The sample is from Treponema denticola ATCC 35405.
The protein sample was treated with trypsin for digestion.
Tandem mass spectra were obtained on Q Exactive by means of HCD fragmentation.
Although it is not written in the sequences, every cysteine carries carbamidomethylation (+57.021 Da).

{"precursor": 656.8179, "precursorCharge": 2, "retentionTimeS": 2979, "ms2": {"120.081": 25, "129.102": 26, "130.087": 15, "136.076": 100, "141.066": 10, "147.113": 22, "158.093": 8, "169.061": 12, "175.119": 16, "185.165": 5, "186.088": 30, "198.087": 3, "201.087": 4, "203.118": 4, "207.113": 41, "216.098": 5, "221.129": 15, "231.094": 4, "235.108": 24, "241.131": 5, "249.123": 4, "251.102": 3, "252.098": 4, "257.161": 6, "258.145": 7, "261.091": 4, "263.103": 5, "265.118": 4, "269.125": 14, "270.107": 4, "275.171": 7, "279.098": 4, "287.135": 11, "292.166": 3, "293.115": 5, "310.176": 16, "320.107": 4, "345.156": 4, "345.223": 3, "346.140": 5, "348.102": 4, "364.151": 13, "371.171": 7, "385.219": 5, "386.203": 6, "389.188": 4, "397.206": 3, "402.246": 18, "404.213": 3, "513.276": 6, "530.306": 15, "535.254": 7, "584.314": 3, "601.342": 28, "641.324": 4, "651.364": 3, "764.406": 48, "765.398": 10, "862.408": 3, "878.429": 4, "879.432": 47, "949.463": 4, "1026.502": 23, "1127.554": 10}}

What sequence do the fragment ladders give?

The neutral mass calculated from the precursor m/z 656.8179 and charge 2+ is 1311.621 Da.

y ladder from the C-terminus, baseline water + proton = 19.018:
y1 175.119: +156.101 = R
y3 345.223: +170.104 = a gap that may be A + V, or G + L/I (this step gives no order)
y4 402.246: +57.023 = G
y5 530.306: +128.060 = Q
y6 601.342: +71.036 = A
y7 764.406: +163.064 = Y
y8 879.432: +115.026 = D
y9 1026.502: +147.070 = F
y10 1127.554: +101.052 = T
Whole peptide (MH+) minus the last y ion: 185.07 = a gap that may be A + N, or G + Q (this step gives no order)

The b series goes from the N-terminus, and its starting value is a proton (1.007):
b2 186.088: +185.081 = a gap that may be A + N, or G + Q (this step gives no order)
b3 287.135: +101.047 = T

So far the sequence reads <185.081>TFDYAQG<170.104>R, with masses in place of the unread parts.

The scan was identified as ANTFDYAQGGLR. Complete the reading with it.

AN accounts for the 185.081 gap (calc. 185.080).
GL accounts for the 170.104 gap (calc. 170.106).
Peptide mass: 1311.621 Da (calculated).

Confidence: 0.99
Peaks accounted for: 136.08 immonium Y; 764.41 y(7); 879.43 y(8); 207.11 int. YA-28; 186.09 b(2); 601.34 y(6); 120.08 immonium F; 235.11 int. YA; 1026.50 y(9); 402.25 y(4); 175.12 y(1); 221.13 int. TF-28; 530.31 y(5); 269.13 b(3)-18; 364.15 int. TFD; 169.06 b(2)-17; 287.14 b(3); 1127.55 y(10); 158.09 a(2); 513.28 y(5)-17; 216.10 int. NT; 346.14 int. TFD-18; 385.22 y(4)-17; 263.10 int. FD; 279.10 int. DY; 270.11 b(3)-17; 249.12 int. TF; 198.09 int. NT-18; 862.41 y(8)-17; 251.10 int. DY-28; 584.31 y(6)-17; 345.22 y(3)